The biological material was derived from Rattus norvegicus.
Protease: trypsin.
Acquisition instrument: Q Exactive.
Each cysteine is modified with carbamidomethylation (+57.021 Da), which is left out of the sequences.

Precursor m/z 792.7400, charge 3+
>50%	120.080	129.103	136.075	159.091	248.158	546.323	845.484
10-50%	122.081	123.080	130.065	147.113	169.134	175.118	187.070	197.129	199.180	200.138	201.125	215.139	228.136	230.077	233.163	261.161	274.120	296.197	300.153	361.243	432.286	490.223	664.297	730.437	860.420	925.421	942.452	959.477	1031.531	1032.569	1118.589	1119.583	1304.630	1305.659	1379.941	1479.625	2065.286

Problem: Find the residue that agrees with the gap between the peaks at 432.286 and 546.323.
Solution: The gap amounts to 114.037; the matching residue is asparagine (N) at residue mass 114.043.

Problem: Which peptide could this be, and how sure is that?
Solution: LFNDSSPVVLGESWDALNAITK (prob. 99%)

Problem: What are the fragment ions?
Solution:
120.080: Imm-F
845.484: y_8
159.091: Imm-W
546.323: y_5
248.158: y_2
129.103: y_1-H2O
1304.630: y_12
147.113: y_1
730.437: y_7
860.420: b_8
233.163: a_2
959.477: b_9
296.197: internal PVV
361.243: y_3
1119.583: y_10 M+1
197.129: internal PV
187.070: internal GE
274.120: internal SW
1118.589: y_10
228.136: internal LN
942.452: b_9-NH3
432.286: y_4
261.161: b_2
200.138: internal LN-CO
169.134: internal PV-CO
230.077: internal ND
300.153: internal LGE
490.223: b_4
664.297: b_6
215.139: internal IT

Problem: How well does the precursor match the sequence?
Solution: Theoretical m/z 792.7409; mass error -1.1 ppm.

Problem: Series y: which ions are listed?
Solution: y1, y2, y3, y4, y5, y7, y8, y10 and y12.

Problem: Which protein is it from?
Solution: Stalled ribosome sensor GCN1 (Gcn1, F1LRI5), residues 2200 to 2221 (shared; other genes: 1).

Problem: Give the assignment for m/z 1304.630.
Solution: Identity of m/z 1304.630: y_12 - the last 12 residues (GESWDALNAITK), charge 1+.